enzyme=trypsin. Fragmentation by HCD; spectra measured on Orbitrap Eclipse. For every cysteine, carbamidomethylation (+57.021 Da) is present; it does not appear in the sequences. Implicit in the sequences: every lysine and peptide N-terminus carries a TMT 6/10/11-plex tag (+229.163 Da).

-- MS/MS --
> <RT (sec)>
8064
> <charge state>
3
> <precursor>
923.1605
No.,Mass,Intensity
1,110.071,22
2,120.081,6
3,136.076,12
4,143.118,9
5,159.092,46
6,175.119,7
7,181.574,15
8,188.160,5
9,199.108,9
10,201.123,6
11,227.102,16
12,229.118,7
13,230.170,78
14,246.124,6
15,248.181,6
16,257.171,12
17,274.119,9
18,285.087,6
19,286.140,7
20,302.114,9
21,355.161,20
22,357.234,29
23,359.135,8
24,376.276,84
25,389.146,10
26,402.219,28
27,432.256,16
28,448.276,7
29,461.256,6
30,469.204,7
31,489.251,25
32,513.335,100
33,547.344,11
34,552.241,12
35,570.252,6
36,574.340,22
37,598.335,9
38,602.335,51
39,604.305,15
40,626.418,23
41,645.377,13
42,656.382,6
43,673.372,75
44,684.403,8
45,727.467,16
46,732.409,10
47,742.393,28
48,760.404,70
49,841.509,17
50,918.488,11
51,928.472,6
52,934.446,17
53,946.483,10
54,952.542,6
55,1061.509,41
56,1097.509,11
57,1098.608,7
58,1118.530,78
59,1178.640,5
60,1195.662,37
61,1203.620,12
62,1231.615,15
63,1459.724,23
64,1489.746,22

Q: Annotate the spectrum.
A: {"376.28": "y1", "513.34": "y2", "257.17": "y2++", "626.42": "y3", "727.47": "y4", "841.51": "y5", "1098.61": "y7", "1195.66": "y8", "598.34": "y8++", "402.22": "b2", "489.25": "b3", "602.34": "b4", "673.37": "b5", "760.40": "b6", "946.48": "b7", "1061.51": "b8", "1118.53": "b9", "1231.62": "b10", "1459.72": "b12", "952.54": "y6-NH3", "1178.64": "y8-NH3", "742.39": "b6-H2O", "928.47": "b7-H2O", "461.26": "a3", "574.34": "a4", "645.38": "a5", "732.41": "a6", "918.49": "a7", "1203.62": "a10", "199.11": "internal PE-CO", "201.12": "internal SL", "227.10": "internal PE", "229.12": "internal LD", "246.12": "internal SW-CO", "274.12": "internal SW", "286.14": "internal DGI", "302.11": "internal WD", "355.16": "internal PEQ", "359.14": "internal WDG", "389.15": "internal SWD", "469.20": "internal PEQN", "570.25": "internal PEQNT", "110.07": "immonium H", "159.09": "immonium W", "230.17": "whole tag"}

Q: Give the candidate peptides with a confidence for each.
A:
  GDSLASWDGILDLPEQNTIHK: 99%

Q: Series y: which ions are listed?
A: y1, y2, y3, y4, y5, y7 and y8.

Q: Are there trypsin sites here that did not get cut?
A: Zero missed sites.

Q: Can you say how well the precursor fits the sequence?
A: The calculated m/z equals 923.1604; accordingly, the error equals +0.1 ppm.

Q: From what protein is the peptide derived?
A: TBC1 domain family member 23 (Tbc1d23, Q8K0F1), residues 64 to 84.